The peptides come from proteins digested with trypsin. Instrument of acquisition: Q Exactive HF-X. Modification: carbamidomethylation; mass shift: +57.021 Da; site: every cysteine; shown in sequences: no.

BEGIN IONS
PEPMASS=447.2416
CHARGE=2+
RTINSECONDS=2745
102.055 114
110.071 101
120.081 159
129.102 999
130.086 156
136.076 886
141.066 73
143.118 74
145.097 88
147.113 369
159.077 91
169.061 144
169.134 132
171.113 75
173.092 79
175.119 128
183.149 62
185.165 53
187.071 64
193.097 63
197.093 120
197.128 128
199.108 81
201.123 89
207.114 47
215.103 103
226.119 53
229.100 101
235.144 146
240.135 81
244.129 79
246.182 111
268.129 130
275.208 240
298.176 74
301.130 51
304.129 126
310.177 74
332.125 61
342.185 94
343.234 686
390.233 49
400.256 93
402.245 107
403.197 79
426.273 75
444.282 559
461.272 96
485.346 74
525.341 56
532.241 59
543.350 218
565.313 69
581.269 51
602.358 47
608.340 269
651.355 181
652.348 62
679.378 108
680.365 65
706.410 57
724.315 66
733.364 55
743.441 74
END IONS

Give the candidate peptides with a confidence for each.
(+42.01)-ATAFADKK [98%]

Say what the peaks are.
120.08,imm(F)
129.10,y1-H2O
130.09,y1-NH3
147.11,y1
197.09,b2-H2O
215.10,b2
268.13,b3-H2O
275.21,y2
390.23,y3
461.27,y4
608.34,y5
679.38,y6
Probable second peptide in the scan: EGYVTPVK, 2+, precursor 446.74. Ions: b2 187.07, y2 246.18, y3 343.23, y4 444.28, y5 543.35, y6 706.41